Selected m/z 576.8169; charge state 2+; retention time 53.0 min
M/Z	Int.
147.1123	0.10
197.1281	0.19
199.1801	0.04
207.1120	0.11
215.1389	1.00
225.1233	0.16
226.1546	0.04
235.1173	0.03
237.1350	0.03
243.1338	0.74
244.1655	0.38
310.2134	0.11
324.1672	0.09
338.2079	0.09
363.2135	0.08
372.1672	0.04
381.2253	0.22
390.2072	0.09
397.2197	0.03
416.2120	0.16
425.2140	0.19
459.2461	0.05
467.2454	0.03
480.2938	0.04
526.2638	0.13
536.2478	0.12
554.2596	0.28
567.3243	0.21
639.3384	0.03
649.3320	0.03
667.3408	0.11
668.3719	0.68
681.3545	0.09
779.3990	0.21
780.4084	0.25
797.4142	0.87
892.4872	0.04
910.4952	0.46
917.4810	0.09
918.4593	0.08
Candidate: ELIETSVHPK, 99%
Modifications: none; Share of listed intensity explained: 75%; Bond coverage: 8 of 9; Protein: Glutamine--tRNA ligase (glnS, Q6MN89); Location: 372-381; Organism: Bdellovibrio bacteriovorus; Precursor neutral mass: 1151.619 Da; Stretches of unproven order: E1-L2
Assignments:
* 147.1123 = y1
* 215.1389 = a2
* 225.1233 = b2-H2O
* 226.1546 = y2-H2O
* 235.1173 = internal HP
* 237.1350 = internal VH
* 243.1338 = b2
* 244.1655 = y2
* 324.1672 = internal SVH
* 338.2079 = b3-H2O
* 363.2135 = y3-H2O
* 381.2253 = y3
* 390.2072 = y7-H2O^2+
* 425.2140 = internal TSVH
* 467.2454 = b4-H2O
* 480.2938 = y4
* 567.3243 = y5
* 668.3719 = y6
* 779.3990 = y7-H2O
* 797.4142 = y7
* 892.4872 = y8-H2O
* 910.4952 = y8

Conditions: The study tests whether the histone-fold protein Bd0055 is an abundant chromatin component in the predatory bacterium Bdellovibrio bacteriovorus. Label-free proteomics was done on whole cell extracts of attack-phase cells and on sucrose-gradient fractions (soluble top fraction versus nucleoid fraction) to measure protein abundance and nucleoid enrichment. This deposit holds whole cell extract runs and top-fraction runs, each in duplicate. Conditions of this sample: organism: Bdellovibrio bacteriovorus; material: cells; extract: whole cell extract; method: Q Exactive, HCD, 120 min gradient. Digestion enzyme: trypsin. Ion dissociation was performed by HCD.